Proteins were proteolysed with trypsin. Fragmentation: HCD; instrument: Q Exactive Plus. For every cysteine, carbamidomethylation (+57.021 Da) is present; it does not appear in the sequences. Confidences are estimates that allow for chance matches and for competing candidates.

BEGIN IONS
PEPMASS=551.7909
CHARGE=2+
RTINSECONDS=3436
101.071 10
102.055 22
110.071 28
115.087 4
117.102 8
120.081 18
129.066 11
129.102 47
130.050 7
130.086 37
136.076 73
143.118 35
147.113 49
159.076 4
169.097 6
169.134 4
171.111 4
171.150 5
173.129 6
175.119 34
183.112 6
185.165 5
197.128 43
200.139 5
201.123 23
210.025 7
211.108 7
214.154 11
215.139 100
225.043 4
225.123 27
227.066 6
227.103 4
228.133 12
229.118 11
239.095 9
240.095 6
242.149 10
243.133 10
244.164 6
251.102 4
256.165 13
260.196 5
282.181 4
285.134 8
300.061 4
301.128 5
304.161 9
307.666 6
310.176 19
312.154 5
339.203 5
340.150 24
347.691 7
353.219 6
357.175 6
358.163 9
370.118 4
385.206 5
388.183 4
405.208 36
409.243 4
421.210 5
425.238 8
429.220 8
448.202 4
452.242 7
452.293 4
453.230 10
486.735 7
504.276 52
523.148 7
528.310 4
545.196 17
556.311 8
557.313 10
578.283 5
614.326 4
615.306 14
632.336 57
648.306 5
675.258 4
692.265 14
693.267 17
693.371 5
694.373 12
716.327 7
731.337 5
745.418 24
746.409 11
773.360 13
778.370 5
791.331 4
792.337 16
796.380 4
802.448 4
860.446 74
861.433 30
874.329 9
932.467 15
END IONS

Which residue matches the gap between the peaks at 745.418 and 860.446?
The distance between the peaks is 115.028, which fits the residue mass of aspartate (D), 115.027.

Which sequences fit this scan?
EIDLQVTER
ID confidence: 99%

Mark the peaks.
* 215.14 = a2
* 860.45 = y7
* 632.34 = y5
* 504.28 = y4
* 405.21 = y3
* 175.12 = y1
* 225.12 = b2-H2O
* 745.42 = y6
* 340.15 = b3-H2O
* 102.06 = a1
* 615.31 = y5-NH3
* 453.23 = b4-H2O
* 243.13 = b2
* 101.07 = imm Q
* 304.16 = y2
* 358.16 = b3
* 357.18 = internal DLQ
* 307.67 = y5-H2O^2+
* 614.33 = y5-H2O
* 388.18 = y3-NH3

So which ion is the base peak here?
Peak m/z 215.139 -> a2: the first 2 residues (EI), charge 1+, minus CO.

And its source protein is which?
Clp R domain-containing protein (AXG93_2584s1030, A0A176VGI2), residues 1048 to 1056 (shared; other genes: 1).

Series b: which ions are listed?
b2 and b3.